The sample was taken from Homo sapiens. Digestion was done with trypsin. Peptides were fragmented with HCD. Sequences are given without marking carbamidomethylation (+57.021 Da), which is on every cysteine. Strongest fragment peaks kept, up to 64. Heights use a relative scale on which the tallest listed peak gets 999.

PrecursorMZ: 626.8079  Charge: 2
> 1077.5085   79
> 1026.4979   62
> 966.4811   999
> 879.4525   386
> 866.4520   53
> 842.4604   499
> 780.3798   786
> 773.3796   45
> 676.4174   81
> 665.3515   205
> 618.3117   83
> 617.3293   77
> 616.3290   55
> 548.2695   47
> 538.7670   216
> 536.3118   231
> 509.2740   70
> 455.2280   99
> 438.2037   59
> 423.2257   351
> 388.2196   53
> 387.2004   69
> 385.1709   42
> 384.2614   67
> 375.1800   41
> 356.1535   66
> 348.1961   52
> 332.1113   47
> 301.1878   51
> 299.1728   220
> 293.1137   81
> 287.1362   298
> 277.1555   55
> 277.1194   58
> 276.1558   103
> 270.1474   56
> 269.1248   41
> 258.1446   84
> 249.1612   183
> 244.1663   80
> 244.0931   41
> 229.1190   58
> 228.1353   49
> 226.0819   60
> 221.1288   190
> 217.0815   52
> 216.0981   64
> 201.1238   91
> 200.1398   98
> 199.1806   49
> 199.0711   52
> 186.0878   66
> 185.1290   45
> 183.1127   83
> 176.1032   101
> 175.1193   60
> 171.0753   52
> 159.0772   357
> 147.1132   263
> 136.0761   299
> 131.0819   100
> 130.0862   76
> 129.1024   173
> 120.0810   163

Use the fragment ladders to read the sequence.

The 2+ precursor at m/z 626.8079 corresponds to a neutral mass of 1251.601 Da.

y ladder, starting at 19.018 for water plus a proton, read from the C-terminus:
y1 147.1132: +128.0954 = K
y2 276.1558: +129.0426 = a mass that would fit E
y3 423.2257: +147.0699 = F
y4 536.3118: +113.0861 = L/I
y5 665.3515: +129.0397 = E
y6 780.3798: +115.0283 = D
y7 879.4525: +99.0727 = V
y8 966.4811: +87.0286 = S
Delta (MH+ - last y): 286.13 = residues left unassigned

Starting from a proton (1.007), the b series reads from the N-terminus:
b2 159.0772: +158.0699 = a gap consistent with A + S, or G + T
b3 287.1362: +128.0590 = Q

That gives [gap 158.0699]QSVDELF[gap 129.0426]K; these steps do not settle the rest. L is written for L/I.

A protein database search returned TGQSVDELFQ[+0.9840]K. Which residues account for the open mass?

158.0699: TG, 158.069 by calculation
129.0426: Q[+0.9840], 129.043 by calculation
Its calculated mass is 1251.598 Da, and the precursor gives 1251.601.

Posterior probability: 0.99
Labelled peaks:
F immonium: 120.0810
y1-H2O: 129.1024
y1-NH3: 130.0862
a2: 131.0819
y1: 147.1132
b2: 159.0772
internal-GQ: 186.0878
internal-QS: 216.0981
y2-H2O: 258.1446
b3-H2O: 269.1248
y2: 276.1558
internal-FQ[+0.9840]: 277.1194
b3: 287.1362
b4-H2O: 356.1535
y3: 423.2257
b5-H2O: 455.2280
y4: 536.3118
y9-H2O++: 538.7670
y5: 665.3515
y6: 780.3798
y7: 879.4525
y8: 966.4811
y9-NH3: 1077.5085